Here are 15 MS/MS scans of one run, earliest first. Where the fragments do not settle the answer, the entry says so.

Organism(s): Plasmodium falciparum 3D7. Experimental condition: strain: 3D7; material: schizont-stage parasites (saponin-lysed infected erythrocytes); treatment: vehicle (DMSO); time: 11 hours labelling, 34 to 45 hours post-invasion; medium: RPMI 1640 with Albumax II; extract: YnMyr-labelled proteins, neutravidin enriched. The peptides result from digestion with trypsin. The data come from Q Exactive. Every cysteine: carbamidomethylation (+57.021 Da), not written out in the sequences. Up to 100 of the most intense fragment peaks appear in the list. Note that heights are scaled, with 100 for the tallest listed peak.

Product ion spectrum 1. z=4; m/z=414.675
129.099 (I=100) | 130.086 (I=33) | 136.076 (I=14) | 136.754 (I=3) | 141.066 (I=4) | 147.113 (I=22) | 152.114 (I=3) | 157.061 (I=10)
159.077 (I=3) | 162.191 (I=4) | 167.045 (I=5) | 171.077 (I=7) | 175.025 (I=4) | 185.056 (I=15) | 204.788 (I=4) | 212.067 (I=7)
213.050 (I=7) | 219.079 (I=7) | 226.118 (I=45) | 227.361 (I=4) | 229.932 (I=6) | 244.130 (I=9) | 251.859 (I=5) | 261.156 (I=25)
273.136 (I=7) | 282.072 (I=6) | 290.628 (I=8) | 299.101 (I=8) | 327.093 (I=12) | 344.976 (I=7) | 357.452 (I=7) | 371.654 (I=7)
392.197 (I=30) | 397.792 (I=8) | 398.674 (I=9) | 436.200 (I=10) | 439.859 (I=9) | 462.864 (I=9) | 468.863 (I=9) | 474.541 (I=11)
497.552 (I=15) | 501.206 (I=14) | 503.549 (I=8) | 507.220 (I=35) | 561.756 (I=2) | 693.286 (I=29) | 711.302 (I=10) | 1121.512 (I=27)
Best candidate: M[Oxidation]SDNAHYKGEDMNK (95%)
Backbone bonds with an ion: 9 of 13; Species: Plasmodium falciparum
Matched peaks: 147.11 [y1]; 261.16 [y2]; 392.20 [y3]; 507.22 [y4]; 693.29 [y6]; 1121.51 [y9]; 436.20 [y11^3+]; 711.30 [y12^2+]; 474.54 [y12^3+]; 503.55 [y13^3+]; 130.09 [y1-17]; 244.13 [y2-17]; 171.08 [b2-64]; 398.67 [prec-64^4+]; 136.08 [Y immonium]

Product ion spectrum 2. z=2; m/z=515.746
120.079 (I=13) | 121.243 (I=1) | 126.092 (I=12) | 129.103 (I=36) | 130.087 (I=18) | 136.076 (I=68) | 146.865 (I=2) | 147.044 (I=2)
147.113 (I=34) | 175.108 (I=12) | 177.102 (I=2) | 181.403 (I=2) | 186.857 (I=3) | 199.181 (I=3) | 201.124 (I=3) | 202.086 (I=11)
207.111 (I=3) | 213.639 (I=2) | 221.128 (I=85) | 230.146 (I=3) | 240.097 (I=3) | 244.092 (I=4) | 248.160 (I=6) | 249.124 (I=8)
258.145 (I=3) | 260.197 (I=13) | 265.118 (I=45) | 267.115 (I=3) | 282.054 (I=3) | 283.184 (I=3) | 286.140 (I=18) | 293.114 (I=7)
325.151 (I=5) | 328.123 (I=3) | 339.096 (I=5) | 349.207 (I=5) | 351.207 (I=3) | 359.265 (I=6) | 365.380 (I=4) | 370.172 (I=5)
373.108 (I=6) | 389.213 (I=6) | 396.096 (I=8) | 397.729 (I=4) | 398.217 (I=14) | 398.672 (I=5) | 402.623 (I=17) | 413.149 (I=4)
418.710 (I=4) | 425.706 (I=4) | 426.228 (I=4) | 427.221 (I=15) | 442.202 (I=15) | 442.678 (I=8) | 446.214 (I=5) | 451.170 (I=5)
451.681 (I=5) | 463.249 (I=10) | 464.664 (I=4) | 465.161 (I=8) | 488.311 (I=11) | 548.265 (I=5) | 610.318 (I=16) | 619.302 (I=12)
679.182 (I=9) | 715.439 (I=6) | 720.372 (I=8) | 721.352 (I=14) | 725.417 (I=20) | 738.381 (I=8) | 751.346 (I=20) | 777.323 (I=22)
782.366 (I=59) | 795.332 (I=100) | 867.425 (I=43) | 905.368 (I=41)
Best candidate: YEQFNTTK (99%)
Backbone bonds with an ion: 7 of 7; Species: Plasmodium falciparum
Matched peaks: 147.11 [y1]; 248.16 [y2]; 349.21 [y3]; 463.25 [y4]; 610.32 [y5]; 738.38 [y6]; 867.43 [y7]; 293.11 [b2]; 129.10 [y1-18]; 130.09 [y1-17]; 230.15 [y2-18]; 720.37 [y6-18]; 721.35 [y6-17]; 425.71 [y7-17^2+]; 265.12 [a2]; 120.08 [F immonium]; 136.08 [Y immonium]

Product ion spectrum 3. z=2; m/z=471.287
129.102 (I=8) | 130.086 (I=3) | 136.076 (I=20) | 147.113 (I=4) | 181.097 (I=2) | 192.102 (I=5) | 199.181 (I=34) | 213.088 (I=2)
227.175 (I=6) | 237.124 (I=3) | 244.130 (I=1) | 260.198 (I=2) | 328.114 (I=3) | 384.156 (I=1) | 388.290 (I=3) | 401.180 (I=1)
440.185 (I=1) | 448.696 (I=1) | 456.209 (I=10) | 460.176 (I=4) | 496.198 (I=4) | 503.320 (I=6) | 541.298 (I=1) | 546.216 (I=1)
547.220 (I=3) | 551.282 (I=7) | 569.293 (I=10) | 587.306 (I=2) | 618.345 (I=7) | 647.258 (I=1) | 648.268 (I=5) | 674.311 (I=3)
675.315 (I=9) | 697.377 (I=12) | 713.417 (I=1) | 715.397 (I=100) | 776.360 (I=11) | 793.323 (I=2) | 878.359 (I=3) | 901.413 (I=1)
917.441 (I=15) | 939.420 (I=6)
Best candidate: IIPDDKLK (98%)
Backbone bonds with an ion: 6 of 7; Species: Plasmodium falciparum
Matched peaks: 147.11 [y1]; 260.20 [y2]; 388.29 [y3]; 503.32 [y4]; 618.35 [y5]; 715.40 [y6]; 227.18 [b2]; 129.10 [y1-18]; 130.09 [y1-17]; 199.18 [a2]; 213.09 [internal PD]; 244.13 [internal DK]; 328.11 [internal PDD]; 456.21 [internal PDDK]; 569.29 [internal PDDKL]

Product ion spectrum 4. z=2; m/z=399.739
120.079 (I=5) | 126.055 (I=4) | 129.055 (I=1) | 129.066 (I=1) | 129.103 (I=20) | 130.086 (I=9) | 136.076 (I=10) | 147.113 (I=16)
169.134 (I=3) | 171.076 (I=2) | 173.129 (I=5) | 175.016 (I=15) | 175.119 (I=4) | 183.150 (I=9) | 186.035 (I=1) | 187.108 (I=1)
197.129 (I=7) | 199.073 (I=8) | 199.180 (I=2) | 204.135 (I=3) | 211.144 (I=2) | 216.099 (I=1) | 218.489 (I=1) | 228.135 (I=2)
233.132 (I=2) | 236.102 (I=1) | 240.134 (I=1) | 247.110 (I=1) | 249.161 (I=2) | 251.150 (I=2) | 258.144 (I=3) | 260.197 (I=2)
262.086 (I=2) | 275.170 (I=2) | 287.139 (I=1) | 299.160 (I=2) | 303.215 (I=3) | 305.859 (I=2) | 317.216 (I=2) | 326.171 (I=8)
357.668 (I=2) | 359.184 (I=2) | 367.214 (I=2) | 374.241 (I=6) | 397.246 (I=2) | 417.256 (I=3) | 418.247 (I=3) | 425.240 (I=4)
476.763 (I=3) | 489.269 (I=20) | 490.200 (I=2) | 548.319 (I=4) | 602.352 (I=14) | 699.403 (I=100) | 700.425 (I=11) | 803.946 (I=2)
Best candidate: VPIDVQK (98%)
Backbone bonds with an ion: 6 of 6; Species: Plasmodium falciparum
Matched peaks: 147.11 [y1]; 275.17 [y2]; 374.24 [y3]; 489.27 [y4]; 602.35 [y5]; 699.40 [y6]; 197.13 [b2]; 425.24 [b4]; 129.10 [y1-18]; 130.09 [y1-17]; 258.14 [y2-17]; 169.13 [a2]; 397.25 [a4]; 183.15 [internal PI-28]; 211.14 [internal PI]; 228.14 [internal VQ]; 326.17 [internal PID]

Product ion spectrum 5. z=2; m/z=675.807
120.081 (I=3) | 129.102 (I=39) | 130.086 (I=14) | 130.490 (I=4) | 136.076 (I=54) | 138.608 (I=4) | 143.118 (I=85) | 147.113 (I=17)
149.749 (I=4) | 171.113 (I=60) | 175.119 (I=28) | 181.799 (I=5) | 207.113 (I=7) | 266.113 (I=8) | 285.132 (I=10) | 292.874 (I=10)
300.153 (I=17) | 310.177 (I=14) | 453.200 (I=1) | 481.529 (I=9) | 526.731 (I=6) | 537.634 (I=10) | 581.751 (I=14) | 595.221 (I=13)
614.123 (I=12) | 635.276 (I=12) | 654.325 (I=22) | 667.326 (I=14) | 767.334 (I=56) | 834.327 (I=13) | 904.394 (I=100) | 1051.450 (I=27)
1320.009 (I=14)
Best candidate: GIEFHDNNNYK (99%)
Backbone bonds with an ion: 6 of 10; Species: Plasmodium falciparum
Matched peaks: 147.11 [y1]; 310.18 [y2]; 767.33 [y6]; 904.39 [y7]; 1051.45 [y8]; 171.11 [b2]; 300.15 [b3]; 129.10 [y1-18]; 130.09 [y1-17]; 635.28 [y5-17]; 581.75 [y9-18^2+]; 143.12 [a2]; 285.13 [internal FH]; 120.08 [F immonium]; 136.08 [Y immonium]

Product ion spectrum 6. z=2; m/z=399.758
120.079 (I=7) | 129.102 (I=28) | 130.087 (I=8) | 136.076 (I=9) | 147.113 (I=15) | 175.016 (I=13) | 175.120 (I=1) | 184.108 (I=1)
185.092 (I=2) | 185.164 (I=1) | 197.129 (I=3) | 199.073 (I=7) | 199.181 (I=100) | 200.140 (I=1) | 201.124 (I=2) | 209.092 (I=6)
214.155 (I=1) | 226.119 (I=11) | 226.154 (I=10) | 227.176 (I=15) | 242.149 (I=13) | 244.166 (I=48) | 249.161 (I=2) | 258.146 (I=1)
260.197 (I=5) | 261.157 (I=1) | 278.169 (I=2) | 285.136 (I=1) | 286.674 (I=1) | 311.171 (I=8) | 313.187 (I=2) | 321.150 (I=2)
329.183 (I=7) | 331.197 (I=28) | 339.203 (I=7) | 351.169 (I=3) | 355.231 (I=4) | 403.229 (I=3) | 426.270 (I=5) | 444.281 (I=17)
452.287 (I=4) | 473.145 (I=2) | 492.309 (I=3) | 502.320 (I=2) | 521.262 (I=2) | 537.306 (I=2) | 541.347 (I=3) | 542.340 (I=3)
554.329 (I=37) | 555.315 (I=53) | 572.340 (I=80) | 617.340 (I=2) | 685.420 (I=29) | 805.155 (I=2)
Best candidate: LIQLSPK (95%)
Backbone bonds with an ion: 6 of 6; Species: Plasmodium falciparum
Matched peaks: 147.11 [y1]; 244.17 [y2]; 331.20 [y3]; 444.28 [y4]; 572.34 [y5]; 286.67 [y5^2+]; 685.42 [y6]; 227.18 [b2]; 355.23 [b3]; 129.10 [y1-18]; 130.09 [y1-17]; 226.15 [y2-18]; 313.19 [y3-18]; 426.27 [y4-18]; 554.33 [y5-18]; 555.32 [y5-17]; 199.18 [a2]; 185.09 [internal SP]; 201.12 [internal LS]; 214.16 [internal IQ-28]; 242.15 [internal IQ]; 311.17 [internal QLS-18]; 329.18 [internal QLS]

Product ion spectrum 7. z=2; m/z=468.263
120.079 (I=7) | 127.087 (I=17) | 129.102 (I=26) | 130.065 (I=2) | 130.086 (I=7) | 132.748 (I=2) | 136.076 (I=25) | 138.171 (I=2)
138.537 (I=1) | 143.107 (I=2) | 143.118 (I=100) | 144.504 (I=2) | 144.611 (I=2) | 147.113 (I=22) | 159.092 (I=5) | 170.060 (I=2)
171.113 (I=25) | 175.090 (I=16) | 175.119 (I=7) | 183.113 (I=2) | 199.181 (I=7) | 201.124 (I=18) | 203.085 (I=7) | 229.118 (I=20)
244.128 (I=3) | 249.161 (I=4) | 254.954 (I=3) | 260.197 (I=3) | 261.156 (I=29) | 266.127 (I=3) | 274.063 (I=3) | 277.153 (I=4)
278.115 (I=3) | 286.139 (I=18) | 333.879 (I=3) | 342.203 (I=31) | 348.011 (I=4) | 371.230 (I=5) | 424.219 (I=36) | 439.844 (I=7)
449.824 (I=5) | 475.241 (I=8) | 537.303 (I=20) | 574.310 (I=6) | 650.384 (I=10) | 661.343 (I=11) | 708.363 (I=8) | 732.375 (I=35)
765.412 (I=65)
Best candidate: AVDIIYNK (99%)
Backbone bonds with an ion: 6 of 7; Species: Plasmodium falciparum
Matched peaks: 147.11 [y1]; 261.16 [y2]; 424.22 [y3]; 537.30 [y4]; 650.38 [y5]; 765.41 [y6]; 171.11 [b2]; 286.14 [b3]; 129.10 [y1-18]; 130.09 [y1-17]; 244.13 [y2-17]; 143.12 [a2]; 201.12 [internal DI-28]; 229.12 [internal DI]; 249.16 [internal IY-28]; 277.15 [internal IY]; 278.12 [internal YN]; 342.20 [internal DII]; 136.08 [Y immonium]

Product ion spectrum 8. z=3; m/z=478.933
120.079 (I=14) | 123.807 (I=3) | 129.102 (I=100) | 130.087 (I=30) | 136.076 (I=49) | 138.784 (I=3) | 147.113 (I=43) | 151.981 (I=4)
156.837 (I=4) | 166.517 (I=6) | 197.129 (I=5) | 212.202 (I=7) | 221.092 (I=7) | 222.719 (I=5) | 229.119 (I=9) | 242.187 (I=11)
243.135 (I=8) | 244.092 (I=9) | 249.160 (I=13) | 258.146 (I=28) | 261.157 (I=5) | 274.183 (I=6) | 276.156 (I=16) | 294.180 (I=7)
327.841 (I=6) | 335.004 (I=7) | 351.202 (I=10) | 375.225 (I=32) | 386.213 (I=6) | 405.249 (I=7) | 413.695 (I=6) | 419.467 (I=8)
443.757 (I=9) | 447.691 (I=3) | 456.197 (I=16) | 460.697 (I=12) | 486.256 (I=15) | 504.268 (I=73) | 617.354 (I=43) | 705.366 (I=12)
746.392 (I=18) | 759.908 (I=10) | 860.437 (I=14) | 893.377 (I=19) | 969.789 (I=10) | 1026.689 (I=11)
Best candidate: LKYGLNELEVEK (99%)
Backbone bonds with an ion: 9 of 11; Species: Plasmodium falciparum
Matched peaks: 147.11 [y1]; 276.16 [y2]; 375.23 [y3]; 504.27 [y4]; 617.35 [y5]; 746.39 [y6]; 860.44 [y7]; 242.19 [b2]; 405.25 [b3]; 129.10 [y1-18]; 130.09 [y1-17]; 258.15 [y2-18]; 486.26 [y4-18]; 221.09 [internal YG]; 229.12 [internal EV]; 243.14 [internal EL]; 244.09 [internal NE]; 136.08 [Y immonium]

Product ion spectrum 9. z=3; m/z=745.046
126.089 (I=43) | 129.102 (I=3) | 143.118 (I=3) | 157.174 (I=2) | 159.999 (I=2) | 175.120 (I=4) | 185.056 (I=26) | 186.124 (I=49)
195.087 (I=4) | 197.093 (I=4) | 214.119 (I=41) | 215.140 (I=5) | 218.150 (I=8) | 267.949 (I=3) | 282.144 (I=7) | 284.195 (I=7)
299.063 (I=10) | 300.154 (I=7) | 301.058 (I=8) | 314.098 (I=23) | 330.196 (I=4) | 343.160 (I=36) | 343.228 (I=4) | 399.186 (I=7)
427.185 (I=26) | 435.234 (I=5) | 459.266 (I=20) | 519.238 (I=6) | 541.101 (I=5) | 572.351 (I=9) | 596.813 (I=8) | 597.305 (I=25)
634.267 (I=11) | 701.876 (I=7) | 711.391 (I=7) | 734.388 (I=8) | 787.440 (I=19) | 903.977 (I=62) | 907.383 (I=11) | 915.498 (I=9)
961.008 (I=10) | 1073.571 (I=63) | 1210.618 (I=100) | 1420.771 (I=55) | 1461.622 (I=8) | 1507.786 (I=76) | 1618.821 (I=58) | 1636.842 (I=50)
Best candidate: no reliable match

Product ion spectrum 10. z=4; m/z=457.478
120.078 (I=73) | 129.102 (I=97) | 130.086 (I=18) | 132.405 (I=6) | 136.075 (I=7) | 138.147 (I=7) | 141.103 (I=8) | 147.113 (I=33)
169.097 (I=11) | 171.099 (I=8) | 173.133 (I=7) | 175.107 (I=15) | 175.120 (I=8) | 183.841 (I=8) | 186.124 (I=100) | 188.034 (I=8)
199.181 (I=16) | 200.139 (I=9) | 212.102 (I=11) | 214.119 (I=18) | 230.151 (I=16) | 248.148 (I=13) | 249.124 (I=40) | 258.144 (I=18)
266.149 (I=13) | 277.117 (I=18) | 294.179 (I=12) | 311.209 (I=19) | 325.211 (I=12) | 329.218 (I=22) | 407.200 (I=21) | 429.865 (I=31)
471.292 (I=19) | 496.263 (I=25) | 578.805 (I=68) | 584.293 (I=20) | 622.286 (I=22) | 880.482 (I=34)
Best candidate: unknown

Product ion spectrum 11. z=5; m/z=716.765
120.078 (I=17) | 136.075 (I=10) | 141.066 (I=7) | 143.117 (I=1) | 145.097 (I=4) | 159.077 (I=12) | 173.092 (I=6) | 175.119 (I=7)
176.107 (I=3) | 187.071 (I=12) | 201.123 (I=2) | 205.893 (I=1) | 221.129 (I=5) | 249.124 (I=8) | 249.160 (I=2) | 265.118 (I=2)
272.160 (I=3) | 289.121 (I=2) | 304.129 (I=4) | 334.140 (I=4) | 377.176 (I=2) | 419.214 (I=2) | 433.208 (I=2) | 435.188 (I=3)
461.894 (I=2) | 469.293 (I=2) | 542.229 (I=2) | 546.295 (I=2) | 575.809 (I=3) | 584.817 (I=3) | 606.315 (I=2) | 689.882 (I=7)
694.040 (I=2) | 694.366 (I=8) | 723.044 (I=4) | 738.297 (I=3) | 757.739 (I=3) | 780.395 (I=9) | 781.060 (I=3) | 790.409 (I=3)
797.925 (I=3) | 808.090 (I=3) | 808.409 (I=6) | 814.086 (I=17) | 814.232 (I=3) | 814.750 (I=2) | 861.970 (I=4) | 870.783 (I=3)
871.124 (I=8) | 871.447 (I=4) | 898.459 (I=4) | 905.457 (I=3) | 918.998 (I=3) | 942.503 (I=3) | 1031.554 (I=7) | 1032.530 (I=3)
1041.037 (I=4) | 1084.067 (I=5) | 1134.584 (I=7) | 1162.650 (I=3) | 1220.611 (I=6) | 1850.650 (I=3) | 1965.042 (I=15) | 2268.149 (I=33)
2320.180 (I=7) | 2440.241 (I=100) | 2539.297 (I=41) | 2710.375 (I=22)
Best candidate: unidentified

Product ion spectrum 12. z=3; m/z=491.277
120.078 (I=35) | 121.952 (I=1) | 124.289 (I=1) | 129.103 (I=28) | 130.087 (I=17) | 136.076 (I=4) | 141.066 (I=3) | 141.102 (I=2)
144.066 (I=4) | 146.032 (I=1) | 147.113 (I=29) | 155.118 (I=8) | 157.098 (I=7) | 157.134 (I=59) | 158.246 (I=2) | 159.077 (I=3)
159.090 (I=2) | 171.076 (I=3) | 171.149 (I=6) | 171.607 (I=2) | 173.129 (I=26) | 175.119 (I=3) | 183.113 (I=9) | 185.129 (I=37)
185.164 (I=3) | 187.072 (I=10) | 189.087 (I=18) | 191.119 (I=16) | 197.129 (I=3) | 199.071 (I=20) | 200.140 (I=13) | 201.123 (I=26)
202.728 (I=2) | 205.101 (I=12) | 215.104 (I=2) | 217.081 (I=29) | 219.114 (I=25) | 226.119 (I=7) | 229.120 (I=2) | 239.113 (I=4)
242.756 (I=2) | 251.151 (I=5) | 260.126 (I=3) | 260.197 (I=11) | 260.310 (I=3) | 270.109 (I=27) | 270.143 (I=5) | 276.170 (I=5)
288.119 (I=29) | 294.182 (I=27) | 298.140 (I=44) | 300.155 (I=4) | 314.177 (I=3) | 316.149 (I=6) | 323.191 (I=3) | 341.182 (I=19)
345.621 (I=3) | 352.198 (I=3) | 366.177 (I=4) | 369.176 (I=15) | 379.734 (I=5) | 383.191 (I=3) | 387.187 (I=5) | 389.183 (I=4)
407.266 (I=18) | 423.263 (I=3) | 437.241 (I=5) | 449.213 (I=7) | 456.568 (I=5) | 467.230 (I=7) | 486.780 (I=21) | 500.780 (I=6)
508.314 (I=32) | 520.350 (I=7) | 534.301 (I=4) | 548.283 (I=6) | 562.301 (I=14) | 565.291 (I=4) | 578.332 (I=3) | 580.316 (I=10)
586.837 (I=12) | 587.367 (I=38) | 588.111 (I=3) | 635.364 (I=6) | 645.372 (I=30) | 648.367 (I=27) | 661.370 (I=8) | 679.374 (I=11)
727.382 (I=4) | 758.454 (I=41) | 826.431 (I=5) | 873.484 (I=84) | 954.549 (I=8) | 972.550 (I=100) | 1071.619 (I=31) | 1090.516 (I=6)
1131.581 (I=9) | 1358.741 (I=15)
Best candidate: IADTVVDLHTIFK (99%)
Backbone bonds with an ion: 12 of 12; Species: Plasmodium falciparum
Matched peaks: 147.11 [y1]; 294.18 [y2]; 407.27 [y3]; 508.31 [y4]; 645.37 [y5]; 323.19 [y5^2+]; 758.45 [y6]; 379.73 [y6^2+]; 873.48 [y7]; 437.24 [y7^2+]; 972.55 [y8]; 486.78 [y8^2+]; 1071.62 [y9]; 586.84 [y10^2+]; 1358.74 [y12]; 185.13 [b2]; 300.16 [b3]; 129.10 [y1-18]; 130.09 [y1-17]; 276.17 [y2-18]; 954.55 [y8-18]; 383.19 [b4-18]; 157.13 [a2]; 159.08 [internal AD-28]; 173.13 [internal TV-28]; 183.11 [internal TV-18]; 187.07 [internal AD]; 189.09 [internal DT-28]; 199.07 [internal DT-18]; 201.12 [internal TV]; 215.10 [internal VD]; 217.08 [internal DT]; 229.12 [internal DL]; 239.11 [internal HT]; 251.15 [internal LH]; 270.11 [internal ADT-18]; 288.12 [internal ADT]; 298.14 [internal DTV-18]; 316.15 [internal DTV]; 352.20 [internal LHT]; 366.18 [internal DLH]; 387.19 [internal ADTV]

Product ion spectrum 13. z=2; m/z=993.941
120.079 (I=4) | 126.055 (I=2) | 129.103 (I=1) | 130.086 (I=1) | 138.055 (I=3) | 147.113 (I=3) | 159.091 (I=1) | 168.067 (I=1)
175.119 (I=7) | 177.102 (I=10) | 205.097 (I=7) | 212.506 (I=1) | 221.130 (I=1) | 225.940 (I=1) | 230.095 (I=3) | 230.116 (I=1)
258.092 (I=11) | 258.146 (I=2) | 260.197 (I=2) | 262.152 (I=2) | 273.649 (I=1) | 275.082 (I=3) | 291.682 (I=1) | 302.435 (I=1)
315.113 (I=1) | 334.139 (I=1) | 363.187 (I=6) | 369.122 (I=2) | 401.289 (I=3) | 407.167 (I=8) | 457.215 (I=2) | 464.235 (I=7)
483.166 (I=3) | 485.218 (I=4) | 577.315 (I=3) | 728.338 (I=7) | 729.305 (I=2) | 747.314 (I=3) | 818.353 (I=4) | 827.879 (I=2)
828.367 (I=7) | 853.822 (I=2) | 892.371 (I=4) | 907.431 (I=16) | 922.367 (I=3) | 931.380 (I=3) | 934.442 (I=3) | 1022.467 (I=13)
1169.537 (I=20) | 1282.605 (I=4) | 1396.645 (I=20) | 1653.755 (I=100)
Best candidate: GFEPCGGLFDSNELTSEK (99%)
Backbone bonds with an ion: 11 of 17; Species: Plasmodium falciparum
Matched peaks: 147.11 [y1]; 363.19 [y3]; 464.24 [y4]; 577.32 [y5]; 907.43 [y8]; 1022.47 [y9]; 1169.54 [y10]; 1282.61 [y11]; 1396.65 [y13]; 1653.76 [y15]; 205.10 [b2]; 334.14 [b3]; 818.35 [b8]; 129.10 [y1-18]; 130.09 [y1-17]; 258.15 [y2-18]; 177.10 [a2]; 230.10 [internal PC-28]; 258.09 [internal PC]; 275.08 [internal CGG]; 315.11 [internal PCG]; 485.22 [internal PCGGL]; 120.08 [F immonium]

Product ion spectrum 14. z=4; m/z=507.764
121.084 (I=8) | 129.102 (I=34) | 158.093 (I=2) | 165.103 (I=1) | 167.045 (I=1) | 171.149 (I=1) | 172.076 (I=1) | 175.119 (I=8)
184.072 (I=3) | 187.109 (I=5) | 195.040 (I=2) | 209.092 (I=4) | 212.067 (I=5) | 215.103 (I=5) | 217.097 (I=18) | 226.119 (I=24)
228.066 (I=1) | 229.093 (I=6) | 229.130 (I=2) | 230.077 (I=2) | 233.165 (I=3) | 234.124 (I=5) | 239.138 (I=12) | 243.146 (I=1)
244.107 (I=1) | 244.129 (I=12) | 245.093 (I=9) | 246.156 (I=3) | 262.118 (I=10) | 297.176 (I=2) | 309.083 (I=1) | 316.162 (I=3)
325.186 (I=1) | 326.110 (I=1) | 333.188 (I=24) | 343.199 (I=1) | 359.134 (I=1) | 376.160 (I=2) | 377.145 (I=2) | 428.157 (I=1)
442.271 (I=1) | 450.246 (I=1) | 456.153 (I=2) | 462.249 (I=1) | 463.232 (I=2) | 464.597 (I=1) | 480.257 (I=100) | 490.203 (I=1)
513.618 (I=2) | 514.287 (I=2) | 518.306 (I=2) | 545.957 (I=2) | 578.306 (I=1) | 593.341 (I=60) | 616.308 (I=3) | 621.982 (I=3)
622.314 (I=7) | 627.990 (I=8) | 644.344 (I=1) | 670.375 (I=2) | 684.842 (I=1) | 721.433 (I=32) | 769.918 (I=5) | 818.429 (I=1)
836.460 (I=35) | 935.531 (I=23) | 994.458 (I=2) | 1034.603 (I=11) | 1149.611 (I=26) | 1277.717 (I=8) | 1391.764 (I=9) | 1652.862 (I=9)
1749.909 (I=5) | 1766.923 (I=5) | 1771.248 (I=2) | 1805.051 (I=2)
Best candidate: FNNNFNKDVVDKIFSAR (99%)
Backbone bonds with an ion: 15 of 16; Species: Plasmodium falciparum
Matched peaks: 175.12 [y1]; 246.16 [y2]; 333.19 [y3]; 480.26 [y4]; 593.34 [y5]; 297.18 [y5^2+]; 721.43 [y6]; 836.46 [y7]; 935.53 [y8]; 1034.60 [y9]; 1149.61 [y10]; 1277.72 [y11]; 1391.76 [y12]; 464.60 [y12^3+]; 769.92 [y13^2+]; 513.62 [y13^3+]; 1652.86 [y14]; 1766.92 [y15]; 262.12 [b2]; 376.16 [b3]; 490.20 [b4]; 158.09 [y1-17]; 229.13 [y2-17]; 316.16 [y3-17]; 462.25 [y4-18]; 463.23 [y4-17]; 818.43 [y14-17^2+]; 1749.91 [y15-17]; 244.11 [b2-18]; 245.09 [b2-17]; 359.13 [b3-17]; 234.12 [a2]; 187.11 [internal DV-28]; 215.10 [internal DV]; 229.09 [internal NN]; 243.15 [internal NK]; 244.13 [internal KD]; 343.20 [internal KDV]

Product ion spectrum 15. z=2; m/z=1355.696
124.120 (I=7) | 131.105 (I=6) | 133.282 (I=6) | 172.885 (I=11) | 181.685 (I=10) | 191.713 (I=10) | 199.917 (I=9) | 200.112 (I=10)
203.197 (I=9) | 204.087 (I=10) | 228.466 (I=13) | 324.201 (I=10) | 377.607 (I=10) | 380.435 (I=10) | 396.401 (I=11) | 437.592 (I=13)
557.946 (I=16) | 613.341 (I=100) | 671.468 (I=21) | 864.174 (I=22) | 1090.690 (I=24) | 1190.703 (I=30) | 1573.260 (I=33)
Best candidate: unknown